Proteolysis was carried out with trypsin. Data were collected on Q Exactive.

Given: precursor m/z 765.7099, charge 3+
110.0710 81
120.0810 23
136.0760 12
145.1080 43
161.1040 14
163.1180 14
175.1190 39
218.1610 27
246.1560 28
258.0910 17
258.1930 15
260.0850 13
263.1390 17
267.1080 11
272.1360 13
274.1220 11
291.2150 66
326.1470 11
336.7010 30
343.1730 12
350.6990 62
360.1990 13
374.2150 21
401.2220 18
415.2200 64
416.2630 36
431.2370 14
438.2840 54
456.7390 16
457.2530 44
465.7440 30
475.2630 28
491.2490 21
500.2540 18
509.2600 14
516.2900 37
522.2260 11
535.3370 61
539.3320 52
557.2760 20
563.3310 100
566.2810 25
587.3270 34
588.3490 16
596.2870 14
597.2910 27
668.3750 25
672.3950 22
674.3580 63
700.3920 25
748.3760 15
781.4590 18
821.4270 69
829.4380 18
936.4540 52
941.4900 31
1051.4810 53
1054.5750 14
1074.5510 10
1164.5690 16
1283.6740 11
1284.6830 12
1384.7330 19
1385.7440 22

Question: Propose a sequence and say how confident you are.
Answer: (itraq4)-LTGFHETSNIN(deam)DFSAGVANR (confidence 0.99)

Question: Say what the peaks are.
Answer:
ion	m/z
Imm-H	110.07
Imm-F	120.08
intact tag	145.11
y1	175.12
b1	258.19
int(HE)	267.11
y2-NH3	272.14
y3-NH3	343.17
b5 2+	350.70
y3	360.20
b6 2+	415.22
b3	416.26
b7-H2O 2+	456.74
b7 2+	465.74
b8-H2O 2+	500.25
b8 2+	509.26
y5	516.29
a4	535.34
b9-H2O 2+	557.28
b4	563.33
b9 2+	566.28
y6	587.33
a5	672.40
y7	674.36
b5	700.39
y8	821.43
b6	829.44
y9	936.45
y10	1051.48
y11	1164.57

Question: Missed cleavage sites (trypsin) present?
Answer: None present.

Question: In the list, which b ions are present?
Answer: b1, b3, b4, b5, b6, b7, b8 and b9.